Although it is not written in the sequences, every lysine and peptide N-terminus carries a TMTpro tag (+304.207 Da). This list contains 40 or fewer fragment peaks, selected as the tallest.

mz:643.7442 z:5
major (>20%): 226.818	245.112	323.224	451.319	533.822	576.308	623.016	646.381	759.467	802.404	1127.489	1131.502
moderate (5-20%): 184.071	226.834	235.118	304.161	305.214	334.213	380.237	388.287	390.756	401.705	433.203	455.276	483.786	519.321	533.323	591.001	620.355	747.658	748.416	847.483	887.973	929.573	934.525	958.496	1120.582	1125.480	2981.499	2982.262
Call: NNGSEVQSLDPHKIEGVPESNISR [about even]
Measured neutral mass: 3213.685 Da
Peak labels: 802.404: y7, 623.016: y14(3+), 576.308: y5, 401.705: y7(2+), 958.496: y9, 1120.582: b15-NH3(2+), 305.214: whole tag

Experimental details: Digestion was done with trypsin. MS instrument: Orbitrap Fusion Lumos.